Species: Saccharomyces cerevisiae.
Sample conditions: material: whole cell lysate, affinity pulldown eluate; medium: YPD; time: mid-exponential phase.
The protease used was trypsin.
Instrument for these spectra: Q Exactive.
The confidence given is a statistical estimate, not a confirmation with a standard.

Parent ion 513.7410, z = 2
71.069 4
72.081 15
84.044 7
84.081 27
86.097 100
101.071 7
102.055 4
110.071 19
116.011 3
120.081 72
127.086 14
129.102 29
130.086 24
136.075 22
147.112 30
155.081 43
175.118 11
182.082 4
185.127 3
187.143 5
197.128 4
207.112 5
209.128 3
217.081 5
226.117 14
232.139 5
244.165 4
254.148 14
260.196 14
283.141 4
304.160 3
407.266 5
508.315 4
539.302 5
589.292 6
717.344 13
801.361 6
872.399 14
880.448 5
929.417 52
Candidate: PGAGC(+45.99)STFLK (moderate, 80%); else PGAGC(+45.99)TSFLK (very low, 20%)
Fragment annotation (best match):
y(1): 147.11
y(2): 260.20
y(3): 407.27
y(4): 508.32
y(7): 801.36
y(8): 872.40
y(9): 929.42
b(2): 155.08
b(3): 226.12
b(4): 283.14
y(1)-H2O: 129.10
y(1)-NH3: 130.09
a(2): 127.09
imm K-NH3: 84.08
imm L/I: 86.10
imm F: 120.08